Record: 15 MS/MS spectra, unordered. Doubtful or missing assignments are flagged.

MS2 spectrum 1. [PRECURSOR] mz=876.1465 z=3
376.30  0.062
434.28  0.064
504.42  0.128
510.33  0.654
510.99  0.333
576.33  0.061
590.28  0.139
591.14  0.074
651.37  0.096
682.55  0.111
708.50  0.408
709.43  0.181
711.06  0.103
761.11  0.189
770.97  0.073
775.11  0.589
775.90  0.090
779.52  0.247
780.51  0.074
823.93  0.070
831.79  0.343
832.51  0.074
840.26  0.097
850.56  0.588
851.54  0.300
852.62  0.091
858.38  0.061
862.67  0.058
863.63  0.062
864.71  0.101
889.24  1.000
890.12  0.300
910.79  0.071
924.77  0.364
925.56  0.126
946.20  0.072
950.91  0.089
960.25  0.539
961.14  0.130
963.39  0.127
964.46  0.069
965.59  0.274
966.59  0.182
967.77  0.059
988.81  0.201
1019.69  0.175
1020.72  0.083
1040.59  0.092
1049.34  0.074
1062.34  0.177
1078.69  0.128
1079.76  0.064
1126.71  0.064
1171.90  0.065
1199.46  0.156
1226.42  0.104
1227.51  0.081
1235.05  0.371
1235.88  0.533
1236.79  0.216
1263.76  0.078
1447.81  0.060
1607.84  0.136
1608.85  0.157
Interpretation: [+229.1629]-GFIK[+229.1629]DC[+57.0215]PSGQLDAAGFQK[+229.1629], almost certain
Theoretical neutral mass: 2625.4193 Da
Precursor error: -0.6 ppm
Protein match: Neuronal calcium sensor 1 (NCS1, P62166)
Location: 33-50
Protein's organism: Homo sapiens
Observed mass: 2625.418 Da
Fragment matches: 376.30 y_1, 434.28 b_2, 504.42 y_2, 510.33 b_5^2+, 590.28 b_6^2+, 651.37 y_3, 682.55 b_8^2+, 708.50 y_4, 709.43 y_4 13C, 711.06 b_9^2+, 775.11 b_10^2+, 779.52 y_5, 780.51 y_5 13C, 831.79 b_11^2+, 832.51 y_6-H2O, 850.56 y_6, 851.54 y_6 13C, 889.24 b_12^2+, 924.77 b_13^2+, 960.25 b_14^2+, 965.59 y_7, 966.59 y_7 13C, 988.81 b_15^2+, 1019.69 b_5, 1020.72 b_5 13C, 1040.59 y_15^2+, 1062.34 b_16^2+, 1078.69 y_8, 1079.76 y_8 13C, 1263.76 y_10, 1447.81 y_12, 1607.84 y_13, 1608.85 y_13 13C

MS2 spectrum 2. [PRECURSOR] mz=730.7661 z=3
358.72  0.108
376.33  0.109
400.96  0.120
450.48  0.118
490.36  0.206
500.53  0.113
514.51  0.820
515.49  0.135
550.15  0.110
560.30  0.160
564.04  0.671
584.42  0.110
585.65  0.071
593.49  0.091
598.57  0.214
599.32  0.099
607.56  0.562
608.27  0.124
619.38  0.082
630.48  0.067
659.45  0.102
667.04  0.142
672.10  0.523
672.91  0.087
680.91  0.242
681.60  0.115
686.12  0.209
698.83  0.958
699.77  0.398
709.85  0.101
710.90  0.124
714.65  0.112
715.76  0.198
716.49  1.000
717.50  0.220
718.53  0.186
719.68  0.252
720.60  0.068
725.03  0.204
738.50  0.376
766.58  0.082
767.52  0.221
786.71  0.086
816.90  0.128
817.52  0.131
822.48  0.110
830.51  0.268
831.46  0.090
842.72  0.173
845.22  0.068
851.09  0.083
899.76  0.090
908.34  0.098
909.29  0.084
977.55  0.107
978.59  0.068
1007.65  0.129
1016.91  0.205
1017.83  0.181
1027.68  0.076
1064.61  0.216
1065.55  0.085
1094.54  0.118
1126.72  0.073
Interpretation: [+229.1629]-K[+229.1629]VNVQVSFNPENK[+229.1629], almost certain
Theoretical neutral mass: 2189.2777 Da
Precursor error: -0.6 ppm
Protein match: Protein mono-ADP-ribosyltransferase PARP14 (PARP14, Q460N5)
Location: 699-711
Protein's organism: Homo sapiens
Observed mass: 2189.276 Da
Fragment matches: 358.72 y_4^2+, 376.33 y_1, 400.96 b_3^2+, 450.48 b_4^2+, 490.36 y_2, 514.51 b_5^2+, 564.04 b_6^2+, 598.57 b_7-H2O^2+, 607.56 b_7^2+, 619.38 y_3, 672.10 b_8-H2O^2+, 680.91 b_8^2+, 716.49 y_4, 717.50 y_4 13C, 725.03 precursor-H2O^3+, 786.71 b_10^2+, 830.51 y_5, 831.46 y_5 13C, 851.09 b_11^2+, 908.34 b_12^2+, 977.55 y_6, 978.59 y_6 13C, 1027.68 b_5, 1064.61 y_7, 1065.55 y_7 13C, 1126.72 b_6

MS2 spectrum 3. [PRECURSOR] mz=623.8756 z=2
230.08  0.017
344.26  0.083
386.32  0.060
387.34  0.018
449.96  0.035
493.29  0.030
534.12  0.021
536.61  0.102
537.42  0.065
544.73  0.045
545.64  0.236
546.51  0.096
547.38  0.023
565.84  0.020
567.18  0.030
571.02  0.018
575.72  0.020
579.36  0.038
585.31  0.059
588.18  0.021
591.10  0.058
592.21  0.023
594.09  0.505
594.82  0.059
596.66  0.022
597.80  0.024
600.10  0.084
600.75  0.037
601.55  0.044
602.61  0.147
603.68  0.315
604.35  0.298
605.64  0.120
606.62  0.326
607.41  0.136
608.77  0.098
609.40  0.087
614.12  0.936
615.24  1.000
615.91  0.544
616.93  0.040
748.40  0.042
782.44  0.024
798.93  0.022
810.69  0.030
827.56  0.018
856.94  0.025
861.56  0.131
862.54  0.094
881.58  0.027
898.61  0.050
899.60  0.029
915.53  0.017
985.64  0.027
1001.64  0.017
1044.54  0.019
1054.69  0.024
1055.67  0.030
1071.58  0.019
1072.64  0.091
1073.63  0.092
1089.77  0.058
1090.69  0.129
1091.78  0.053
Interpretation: [+229.1629]-RIQSLASSR, almost certain
Theoretical neutral mass: 1245.7356 Da
Precursor error: +0.8 ppm
Protein match: Microtubule-actin cross-linking factor 1, isoforms 1/2/3/4/5 (MACF1, Q9UPN3)
Location: 1070-1078
Protein's organism: Homo sapiens
Observed mass: 1245.737 Da
Fragment matches: 386.32 b_1, 387.34 b_1 13C, 609.40 b_3-H2O, 615.24 precursor-H2O^2+, 748.40 y_7, 810.69 b_5-NH3, 827.56 b_5, 861.56 y_8, 881.58 b_6-NH3, 898.61 b_6, 899.60 b_6 13C, 985.64 b_7, 1054.69 b_8-H2O, 1055.67 b_8-NH3, 1072.64 b_8

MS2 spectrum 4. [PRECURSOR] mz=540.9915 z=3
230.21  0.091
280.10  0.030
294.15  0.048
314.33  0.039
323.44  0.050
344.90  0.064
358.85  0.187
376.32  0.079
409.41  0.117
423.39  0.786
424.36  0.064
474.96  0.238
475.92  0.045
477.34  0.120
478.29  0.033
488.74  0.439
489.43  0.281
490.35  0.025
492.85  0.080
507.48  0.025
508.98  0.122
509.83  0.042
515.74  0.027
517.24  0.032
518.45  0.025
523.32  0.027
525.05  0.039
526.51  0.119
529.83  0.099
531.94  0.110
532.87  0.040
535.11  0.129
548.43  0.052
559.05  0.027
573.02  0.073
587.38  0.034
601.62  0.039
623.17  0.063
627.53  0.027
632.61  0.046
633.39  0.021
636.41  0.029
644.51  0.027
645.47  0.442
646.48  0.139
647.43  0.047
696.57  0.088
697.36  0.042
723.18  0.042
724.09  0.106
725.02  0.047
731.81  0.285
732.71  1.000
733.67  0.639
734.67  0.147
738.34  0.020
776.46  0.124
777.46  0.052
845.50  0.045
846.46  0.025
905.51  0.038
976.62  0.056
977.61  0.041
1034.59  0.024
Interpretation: [+229.1629]-K[+229.1629]EEMPATK[+229.1629], almost certain
Theoretical neutral mass: 1619.9525 Da
Precursor error: +0.1 ppm
Protein match: Nuclear pore complex protein Nup153 (NUP153, P49790)
Location: 1072-1079
Protein's organism: Homo sapiens
Observed mass: 1619.953 Da
Fragment matches: 323.44 y_4^2+, 358.85 b_2^2+, 376.32 y_1, 423.39 b_3^2+, 477.34 y_2, 478.29 y_2 13C, 488.74 b_4^2+, 508.98 y_7-H2O^2+, 535.11 precursor-H2O^3+, 548.43 y_3, 573.02 b_6^2+, 587.38 b_1, 645.47 y_4, 646.48 y_4 13C, 776.46 y_5, 777.46 y_5 13C, 845.50 b_3, 846.46 b_3 13C, 905.51 y_6, 976.62 b_4, 977.61 b_4 13C, 1034.59 y_7

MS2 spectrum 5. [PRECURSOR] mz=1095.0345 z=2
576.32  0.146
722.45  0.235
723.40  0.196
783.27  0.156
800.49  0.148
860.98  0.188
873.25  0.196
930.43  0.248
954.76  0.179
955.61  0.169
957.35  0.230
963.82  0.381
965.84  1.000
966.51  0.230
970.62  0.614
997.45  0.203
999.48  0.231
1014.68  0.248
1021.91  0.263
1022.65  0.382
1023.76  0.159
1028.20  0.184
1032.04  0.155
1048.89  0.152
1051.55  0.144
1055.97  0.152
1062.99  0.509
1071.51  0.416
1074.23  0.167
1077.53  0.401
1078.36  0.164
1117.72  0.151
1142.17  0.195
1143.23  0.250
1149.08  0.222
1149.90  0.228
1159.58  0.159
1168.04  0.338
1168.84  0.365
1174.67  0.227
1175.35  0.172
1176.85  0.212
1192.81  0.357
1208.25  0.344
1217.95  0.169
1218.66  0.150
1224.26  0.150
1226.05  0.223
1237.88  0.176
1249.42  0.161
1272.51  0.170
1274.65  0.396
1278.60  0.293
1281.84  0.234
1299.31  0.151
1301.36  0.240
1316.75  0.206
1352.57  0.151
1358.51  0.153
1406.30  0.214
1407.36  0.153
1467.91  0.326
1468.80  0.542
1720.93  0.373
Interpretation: [+229.1629]-DMLLSGSSFNWPYMAIQ, about even; [+229.1629]-SHGGQYRC[+57.0215]YGAHNLSPR, less likely
Observed mass: 2188.054 Da
Fragment matches, assuming the first: 722.45 y_6, 1022.65 y_8, 1023.76 y_8 13C, 1281.84 b_10, 1467.91 b_11

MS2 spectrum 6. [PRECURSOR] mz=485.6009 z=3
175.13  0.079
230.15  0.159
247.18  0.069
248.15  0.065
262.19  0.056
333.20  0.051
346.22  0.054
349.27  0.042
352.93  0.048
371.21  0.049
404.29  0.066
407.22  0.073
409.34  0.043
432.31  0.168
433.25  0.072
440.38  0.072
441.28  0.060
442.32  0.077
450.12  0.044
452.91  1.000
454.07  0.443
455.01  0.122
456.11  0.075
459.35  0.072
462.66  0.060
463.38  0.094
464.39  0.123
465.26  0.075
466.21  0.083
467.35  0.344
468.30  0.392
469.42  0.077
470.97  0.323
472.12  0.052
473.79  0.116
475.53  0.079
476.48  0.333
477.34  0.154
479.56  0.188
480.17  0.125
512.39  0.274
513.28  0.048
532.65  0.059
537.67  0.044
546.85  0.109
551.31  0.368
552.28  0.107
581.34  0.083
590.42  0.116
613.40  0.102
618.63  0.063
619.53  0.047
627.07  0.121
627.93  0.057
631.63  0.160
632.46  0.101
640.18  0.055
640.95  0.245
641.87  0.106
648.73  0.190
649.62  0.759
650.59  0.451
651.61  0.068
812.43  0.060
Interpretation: [+229.1629]-SDK[+229.1629]DSTSTR, almost certain
Theoretical neutral mass: 1453.7778 Da
Precursor error: +2.1 ppm
Protein match: Biorientation of chromosomes in cell division protein 1-like 1 (BOD1L1, Q8NFC6)
Location: 1003-1011
Protein's organism: Homo sapiens
Observed mass: 1453.781 Da
Fragment matches: 175.13 y_1, 346.22 y_3-NH3, 404.29 a_2, 432.31 b_2, 452.91 b_4^2+, 464.39 y_4, 512.39 y_7^2+, 546.85 b_6^2+, 551.31 y_5, 552.28 y_5 13C, 581.34 b_7-H2O^2+, 590.42 b_7^2+, 640.95 b_8^2+

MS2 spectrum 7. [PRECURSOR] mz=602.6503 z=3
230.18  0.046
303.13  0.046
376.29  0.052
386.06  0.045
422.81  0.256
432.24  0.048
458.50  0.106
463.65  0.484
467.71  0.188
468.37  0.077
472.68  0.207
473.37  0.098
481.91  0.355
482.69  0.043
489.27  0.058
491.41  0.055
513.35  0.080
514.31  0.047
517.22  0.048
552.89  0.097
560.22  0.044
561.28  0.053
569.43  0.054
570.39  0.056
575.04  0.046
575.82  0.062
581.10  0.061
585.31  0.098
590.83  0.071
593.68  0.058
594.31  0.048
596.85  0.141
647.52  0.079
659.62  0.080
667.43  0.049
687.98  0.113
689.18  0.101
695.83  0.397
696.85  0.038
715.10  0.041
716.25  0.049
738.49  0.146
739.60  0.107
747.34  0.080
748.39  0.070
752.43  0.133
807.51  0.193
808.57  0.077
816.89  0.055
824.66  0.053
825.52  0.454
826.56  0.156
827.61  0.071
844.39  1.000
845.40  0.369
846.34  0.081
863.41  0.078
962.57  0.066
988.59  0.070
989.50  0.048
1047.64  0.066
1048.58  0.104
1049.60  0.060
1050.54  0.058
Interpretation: [+229.1629]-VLAPGASHPGEEEGAR, almost certain
Theoretical neutral mass: 1804.9271 Da
Precursor error: +1.1 ppm
Protein match: Rab11 family-interacting protein 5 (RAB11FIP5, Q9BXF6)
Location: 412-427
Protein's organism: Homo sapiens
Observed mass: 1804.929 Da
Fragment matches: 303.13 y_3, 422.81 y_8^2+, 432.24 y_4, 481.91 b_8^2+, 491.41 y_9^2+, 513.35 b_3, 561.28 y_5, 570.39 y_11^2+, 596.85 precursor-H2O^3+, 647.52 y_13^2+, 667.43 b_5, 687.98 b_12^2+, 738.49 b_6, 747.34 y_7, 752.43 b_13^2+, 807.51 b_7-H2O or b_15-H2O^2+, 825.52 b_7, 826.56 b_7 13C, 844.39 y_8, 845.40 y_8 13C, 962.57 b_8

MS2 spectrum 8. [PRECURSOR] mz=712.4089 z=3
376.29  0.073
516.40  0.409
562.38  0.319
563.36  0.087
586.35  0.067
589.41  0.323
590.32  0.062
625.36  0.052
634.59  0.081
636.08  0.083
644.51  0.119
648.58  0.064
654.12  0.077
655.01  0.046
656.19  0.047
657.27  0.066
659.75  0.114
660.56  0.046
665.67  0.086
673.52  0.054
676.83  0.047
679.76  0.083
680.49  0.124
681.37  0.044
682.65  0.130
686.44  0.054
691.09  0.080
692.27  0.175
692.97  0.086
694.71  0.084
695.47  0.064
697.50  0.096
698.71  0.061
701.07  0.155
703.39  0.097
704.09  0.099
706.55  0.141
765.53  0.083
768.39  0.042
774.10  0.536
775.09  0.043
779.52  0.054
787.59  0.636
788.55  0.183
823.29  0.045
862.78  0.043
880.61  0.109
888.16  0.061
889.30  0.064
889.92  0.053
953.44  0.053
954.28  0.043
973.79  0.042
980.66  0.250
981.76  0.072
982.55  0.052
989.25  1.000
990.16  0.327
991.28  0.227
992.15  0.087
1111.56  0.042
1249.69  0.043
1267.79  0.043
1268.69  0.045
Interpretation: [+229.1629]-MIDK[+229.1629]NLREDGEK[+229.1629], highly likely
Theoretical neutral mass: 2134.2025 Da
Precursor error: +1.1 ppm
Protein match: Guanine nucleotide-binding protein G(i) subunit alpha-2 (GNAI2, P04899)
Location: 18-29
Protein's organism: Homo sapiens
Observed mass: 2134.205 Da
Fragment matches: 376.29 y_1, 516.40 y_9^3+, 562.38 y_3, 563.36 y_3 13C, 589.41 b_3, 590.32 b_3 13C, 665.67 b_7^2+, 706.55 precursor-H2O^3+, 774.10 y_9^2+, 787.59 b_9^2+, 880.61 b_11^2+, 888.16 y_11^2+

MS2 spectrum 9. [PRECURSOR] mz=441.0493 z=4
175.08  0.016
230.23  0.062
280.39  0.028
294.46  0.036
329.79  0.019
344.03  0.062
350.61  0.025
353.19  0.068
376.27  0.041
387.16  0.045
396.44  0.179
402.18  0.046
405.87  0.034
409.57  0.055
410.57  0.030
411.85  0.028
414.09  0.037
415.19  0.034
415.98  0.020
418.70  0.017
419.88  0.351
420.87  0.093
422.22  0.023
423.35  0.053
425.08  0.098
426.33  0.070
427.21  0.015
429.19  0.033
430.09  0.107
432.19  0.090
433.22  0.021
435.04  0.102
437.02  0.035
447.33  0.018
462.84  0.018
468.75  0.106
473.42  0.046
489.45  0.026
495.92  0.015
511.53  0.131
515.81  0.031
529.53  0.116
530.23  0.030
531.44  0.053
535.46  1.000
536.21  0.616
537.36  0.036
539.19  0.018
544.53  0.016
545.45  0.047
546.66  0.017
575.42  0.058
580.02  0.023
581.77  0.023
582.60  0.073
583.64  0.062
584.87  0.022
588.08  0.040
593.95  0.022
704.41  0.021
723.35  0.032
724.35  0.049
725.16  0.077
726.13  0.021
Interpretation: [+229.1629]-K[+229.1629]LK[+229.1629]EQAK[+229.1629], highly likely
Theoretical neutral mass: 1760.1695 Da
Precursor error: -0.8 ppm
Protein match: pre-rRNA 2'-O-ribose RNA methyltransferase FTSJ3 (FTSJ3, Q8IY81)
Location: 322-328
Protein's organism: Homo sapiens
Observed mass: 1760.168 Da
Fragment matches: 376.27 y_1, 396.44 b_4^3+, 529.53 b_3^2+, 575.42 y_3, 704.41 y_4

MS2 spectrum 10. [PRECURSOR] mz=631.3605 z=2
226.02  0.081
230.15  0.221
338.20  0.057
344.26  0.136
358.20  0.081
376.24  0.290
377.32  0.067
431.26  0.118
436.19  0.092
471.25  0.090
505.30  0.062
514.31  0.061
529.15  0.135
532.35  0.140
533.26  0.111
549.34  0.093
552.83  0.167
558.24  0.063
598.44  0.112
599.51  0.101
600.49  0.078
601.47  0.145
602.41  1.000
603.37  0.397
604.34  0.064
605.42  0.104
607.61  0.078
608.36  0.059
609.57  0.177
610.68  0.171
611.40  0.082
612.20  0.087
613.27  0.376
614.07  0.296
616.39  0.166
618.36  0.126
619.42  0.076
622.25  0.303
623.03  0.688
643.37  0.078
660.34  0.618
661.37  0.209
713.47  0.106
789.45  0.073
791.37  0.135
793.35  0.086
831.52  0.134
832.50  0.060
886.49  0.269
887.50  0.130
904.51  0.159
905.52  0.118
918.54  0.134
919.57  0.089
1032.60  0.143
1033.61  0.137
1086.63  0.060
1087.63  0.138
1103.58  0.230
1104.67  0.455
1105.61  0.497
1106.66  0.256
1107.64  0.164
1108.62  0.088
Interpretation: [+229.1629]-NSTQPEK[+229.1629], almost certain
Theoretical neutral mass: 1260.7080 Da
Precursor error: -1.2 ppm
Protein match: E3 ubiquitin-protein ligase RBBP6 (RBBP6, Q7Z6E9)
Location: 1421-1427
Protein's organism: Homo sapiens
Observed mass: 1260.706 Da
Fragment matches: 344.26 b_1, 358.20 y_1-H2O, 376.24 y_1, 377.32 y_1 13C, 431.26 b_2, 505.30 y_2, 514.31 b_3-H2O, 532.35 b_3, 602.41 y_3, 603.37 y_3 13C, 622.25 precursor-H2O^2+, 643.37 b_4-NH3, 660.34 b_4, 661.37 b_4 13C, 713.47 y_4-NH3, 831.52 y_5, 832.50 y_5 13C, 886.49 b_6, 887.50 b_6 13C, 918.54 y_6, 919.57 y_6 13C

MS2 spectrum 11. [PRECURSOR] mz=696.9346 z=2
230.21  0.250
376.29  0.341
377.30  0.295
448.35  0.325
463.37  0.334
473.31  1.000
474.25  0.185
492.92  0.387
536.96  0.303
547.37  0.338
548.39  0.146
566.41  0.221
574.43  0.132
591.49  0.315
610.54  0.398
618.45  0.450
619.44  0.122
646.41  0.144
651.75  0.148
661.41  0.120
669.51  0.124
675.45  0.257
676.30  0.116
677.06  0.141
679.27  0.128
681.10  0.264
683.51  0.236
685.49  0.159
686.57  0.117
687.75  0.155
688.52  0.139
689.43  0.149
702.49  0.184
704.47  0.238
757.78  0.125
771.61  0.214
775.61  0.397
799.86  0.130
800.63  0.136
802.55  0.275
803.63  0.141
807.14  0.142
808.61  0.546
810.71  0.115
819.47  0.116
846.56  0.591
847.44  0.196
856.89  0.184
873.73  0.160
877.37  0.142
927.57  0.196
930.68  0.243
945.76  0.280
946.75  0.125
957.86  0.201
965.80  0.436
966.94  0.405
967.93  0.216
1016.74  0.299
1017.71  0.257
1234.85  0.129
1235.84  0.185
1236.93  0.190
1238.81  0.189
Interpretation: [+229.1629]-FAVAALQSK[+229.1629], almost certain
Theoretical neutral mass: 1391.8542 Da
Precursor error: +0.3 ppm
Protein match: ORC ubiquitin ligase 1 (OBI1, Q5W0B1)
Location: 217-225
Protein's organism: Homo sapiens
Observed mass: 1391.855 Da
Fragment matches: 376.29 y_1, 377.30 b_1, 448.35 b_2, 463.37 y_2, 473.31 y_7^2+, 547.37 b_3, 548.39 b_3 13C, 574.43 y_3-NH3, 591.49 y_3, 618.45 b_4, 619.44 b_4 13C, 689.43 b_5, 704.47 y_4, 775.61 y_5, 802.55 b_6, 803.63 b_6 13C, 846.56 y_6, 847.44 y_6 13C, 930.68 b_7, 945.76 y_7, 946.75 y_7 13C, 1016.74 y_8

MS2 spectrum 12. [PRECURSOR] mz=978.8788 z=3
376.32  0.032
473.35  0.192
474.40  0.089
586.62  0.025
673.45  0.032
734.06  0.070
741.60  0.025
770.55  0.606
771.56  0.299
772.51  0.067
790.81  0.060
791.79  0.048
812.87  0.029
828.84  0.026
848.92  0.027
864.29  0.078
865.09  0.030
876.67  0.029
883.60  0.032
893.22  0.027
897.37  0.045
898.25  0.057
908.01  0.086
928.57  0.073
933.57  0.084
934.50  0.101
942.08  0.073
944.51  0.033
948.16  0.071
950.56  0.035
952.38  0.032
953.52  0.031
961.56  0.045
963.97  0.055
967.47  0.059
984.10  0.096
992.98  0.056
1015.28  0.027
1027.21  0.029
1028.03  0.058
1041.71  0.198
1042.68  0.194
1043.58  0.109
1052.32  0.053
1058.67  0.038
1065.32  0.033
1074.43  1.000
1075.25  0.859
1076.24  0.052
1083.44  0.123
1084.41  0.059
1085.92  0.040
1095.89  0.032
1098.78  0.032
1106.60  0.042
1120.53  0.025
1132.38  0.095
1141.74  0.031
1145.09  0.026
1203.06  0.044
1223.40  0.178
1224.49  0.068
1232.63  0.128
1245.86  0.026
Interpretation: [+229.1629]-ASLLDQALPNDVLFSSTYPSLPK[+229.1629], highly likely
Theoretical neutral mass: 2933.6156 Da
Precursor error: -0.3 ppm
Protein match: Signal-induced proliferation-associated 1-like protein 1 (SIPA1L1, O43166)
Location: 1602-1624
Protein's organism: Homo sapiens
Observed mass: 2933.615 Da
Fragment matches: 376.32 y_1, 473.35 y_2, 673.45 y_4, 734.06 b_12^2+, 770.55 y_5, 771.56 y_5 13C, 928.57 b_7, 933.57 y_6, 1041.71 b_8, 1074.43 b_18-H2O^2+, 1083.44 b_18^2+

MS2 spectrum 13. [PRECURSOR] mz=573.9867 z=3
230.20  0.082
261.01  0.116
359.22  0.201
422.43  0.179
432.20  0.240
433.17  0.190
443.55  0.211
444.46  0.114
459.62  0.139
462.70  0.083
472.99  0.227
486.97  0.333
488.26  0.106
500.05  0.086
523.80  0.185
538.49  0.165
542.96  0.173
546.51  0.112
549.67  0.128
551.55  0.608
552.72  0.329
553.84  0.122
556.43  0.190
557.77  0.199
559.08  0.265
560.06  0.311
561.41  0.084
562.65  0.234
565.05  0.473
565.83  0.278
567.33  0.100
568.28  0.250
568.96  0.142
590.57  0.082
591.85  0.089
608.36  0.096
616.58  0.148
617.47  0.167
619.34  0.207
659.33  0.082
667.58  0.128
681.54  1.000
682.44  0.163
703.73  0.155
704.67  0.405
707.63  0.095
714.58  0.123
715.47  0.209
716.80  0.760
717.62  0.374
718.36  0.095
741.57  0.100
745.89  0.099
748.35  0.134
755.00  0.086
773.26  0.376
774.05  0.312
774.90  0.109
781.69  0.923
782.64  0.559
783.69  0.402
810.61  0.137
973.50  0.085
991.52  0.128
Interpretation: [+229.1629]-K[+229.1629]AANEEMEALR, almost certain
Theoretical neutral mass: 1718.9391 Da
Precursor error: -0.5 ppm
Protein match: Disks large homolog 5 (DLG5, Q8TDM6)
Location: 468-478
Protein's organism: Homo sapiens
Observed mass: 1718.938 Da
Fragment matches: 359.22 y_3, 422.43 b_4^2+, 486.97 b_5^2+, 488.26 y_4, 551.55 b_6^2+, 567.33 y_10^2+, 568.28 precursor-H2O^3+, 619.34 y_5, 681.54 b_8^2+, 716.80 b_9^2+, 748.35 y_6, 773.26 b_10^2+, 991.52 y_8

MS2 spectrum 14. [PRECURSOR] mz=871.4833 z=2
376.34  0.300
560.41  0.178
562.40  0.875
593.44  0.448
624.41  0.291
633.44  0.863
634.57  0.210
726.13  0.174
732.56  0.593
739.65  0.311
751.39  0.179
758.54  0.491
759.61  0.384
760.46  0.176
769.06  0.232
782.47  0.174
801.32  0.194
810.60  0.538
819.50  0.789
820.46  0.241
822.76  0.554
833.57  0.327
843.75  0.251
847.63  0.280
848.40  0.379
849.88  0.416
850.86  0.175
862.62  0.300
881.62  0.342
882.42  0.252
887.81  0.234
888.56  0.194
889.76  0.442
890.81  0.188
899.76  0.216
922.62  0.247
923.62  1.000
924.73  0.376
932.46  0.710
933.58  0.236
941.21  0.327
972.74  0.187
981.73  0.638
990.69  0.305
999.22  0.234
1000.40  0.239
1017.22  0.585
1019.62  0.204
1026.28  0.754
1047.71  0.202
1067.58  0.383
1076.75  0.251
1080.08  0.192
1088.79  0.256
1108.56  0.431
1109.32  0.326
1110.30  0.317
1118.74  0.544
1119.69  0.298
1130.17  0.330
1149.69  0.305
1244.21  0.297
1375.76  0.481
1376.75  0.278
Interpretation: [+229.1629]-HGSLWLPEGFTLR, highly likely
Theoretical neutral mass: 1740.9514 Da
Precursor error: +0.4 ppm
Protein match: Neurogenic locus notch homolog protein 2 (NOTCH2, Q04721)
Location: 1706-1718
Protein's organism: Homo sapiens
Observed mass: 1740.952 Da
Fragment matches: 593.44 y_5, 624.41 b_4, 782.47 a_5, 810.60 b_5, 819.50 y_7, 820.46 y_7 13C, 862.62 precursor-H2O^2+, 923.62 b_6, 924.73 b_6 13C, 932.46 y_8, 933.58 y_8 13C, 1118.74 y_9, 1119.69 y_9 13C, 1149.69 b_8, 1375.76 y_12, 1376.75 y_12 13C

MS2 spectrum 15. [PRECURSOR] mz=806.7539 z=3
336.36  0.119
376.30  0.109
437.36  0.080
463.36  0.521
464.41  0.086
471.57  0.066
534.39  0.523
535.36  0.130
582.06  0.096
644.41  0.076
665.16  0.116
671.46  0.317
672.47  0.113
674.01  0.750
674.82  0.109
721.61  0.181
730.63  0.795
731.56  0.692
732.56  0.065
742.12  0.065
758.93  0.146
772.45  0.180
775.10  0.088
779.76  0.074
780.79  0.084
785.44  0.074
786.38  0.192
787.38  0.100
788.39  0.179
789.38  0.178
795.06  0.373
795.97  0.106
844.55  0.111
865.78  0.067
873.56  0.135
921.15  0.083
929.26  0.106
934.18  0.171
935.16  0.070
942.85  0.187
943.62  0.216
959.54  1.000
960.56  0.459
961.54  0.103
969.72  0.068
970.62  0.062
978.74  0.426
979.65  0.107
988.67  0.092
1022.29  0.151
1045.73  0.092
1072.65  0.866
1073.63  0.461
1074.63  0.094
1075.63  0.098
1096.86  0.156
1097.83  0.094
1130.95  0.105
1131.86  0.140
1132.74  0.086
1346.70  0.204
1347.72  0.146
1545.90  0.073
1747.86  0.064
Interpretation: [+229.1629]-VNSNSLDLPSSSDTTHASK[+229.1629], almost certain
Theoretical neutral mass: 2417.2440 Da
Precursor error: -1.7 ppm
Protein match: Neuron navigator 1 (NAV1, Q8NEY1)
Location: 804-822
Protein's organism: Homo sapiens
Observed mass: 2417.240 Da
Fragment matches: 336.36 y_4^2+, 376.30 y_1, 437.36 y_6^2+, 463.36 y_2, 464.41 y_2 13C, 534.39 y_3, 535.36 y_3 13C, 582.06 y_9^2+, 644.41 b_4, 671.46 y_4, 674.01 y_11^2+, 721.61 y_12-H2O^2+, 730.63 y_12^2+, 772.45 y_5, 788.39 y_13^2+, 844.55 b_6, 873.56 y_6, 934.18 b_16-H2O^2+, 942.85 b_16^2+, 959.54 b_7, 960.56 b_7 13C, 969.72 b_17-H2O^2+, 978.74 b_17^2+, 988.67 y_7 or y_17^2+, 1022.29 b_18^2+, 1045.73 y_18^2+, 1072.65 b_8, 1073.63 b_8 13C, 1075.63 y_8, 1346.70 y_11, 1347.72 y_11 13C, 1545.90 b_13, 1747.86 b_15

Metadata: Source species: Homo sapiens. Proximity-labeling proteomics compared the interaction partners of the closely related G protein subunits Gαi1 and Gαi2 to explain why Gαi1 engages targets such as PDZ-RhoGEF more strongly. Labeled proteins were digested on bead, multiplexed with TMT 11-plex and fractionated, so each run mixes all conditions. The proteins were cleaved with trypsin. Instrument and fragmentation method: Orbitrap Fusion, CID. Fragment masses are of low resolution, good to about 0.5 m/z.